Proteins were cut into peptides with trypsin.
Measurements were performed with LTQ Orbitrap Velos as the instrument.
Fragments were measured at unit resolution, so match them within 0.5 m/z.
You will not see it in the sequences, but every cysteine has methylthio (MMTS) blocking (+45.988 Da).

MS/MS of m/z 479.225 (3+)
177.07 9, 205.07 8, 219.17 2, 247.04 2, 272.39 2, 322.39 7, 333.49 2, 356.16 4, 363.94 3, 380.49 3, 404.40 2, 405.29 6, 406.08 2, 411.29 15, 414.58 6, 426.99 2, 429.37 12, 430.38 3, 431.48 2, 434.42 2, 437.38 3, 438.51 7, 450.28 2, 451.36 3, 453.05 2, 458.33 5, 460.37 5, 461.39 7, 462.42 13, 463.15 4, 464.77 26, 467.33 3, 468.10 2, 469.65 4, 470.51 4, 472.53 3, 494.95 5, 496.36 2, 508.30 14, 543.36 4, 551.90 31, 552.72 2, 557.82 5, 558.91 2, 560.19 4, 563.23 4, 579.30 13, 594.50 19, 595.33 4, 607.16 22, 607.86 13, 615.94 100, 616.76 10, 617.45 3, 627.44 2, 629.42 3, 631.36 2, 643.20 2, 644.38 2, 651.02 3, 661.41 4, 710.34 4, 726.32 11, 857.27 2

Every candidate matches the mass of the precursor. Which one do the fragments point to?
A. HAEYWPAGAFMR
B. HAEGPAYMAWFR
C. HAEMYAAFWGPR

Answer: B

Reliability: 99%
Explained peaks: {"508.30": "y3", "579.30": "y4", "710.34": "y5", "437.38": "y6^2+", "563.23": "b6", "726.32": "b7", "429.37": "b8^2+", "464.77": "b9^2+", "557.82": "b10^2+"}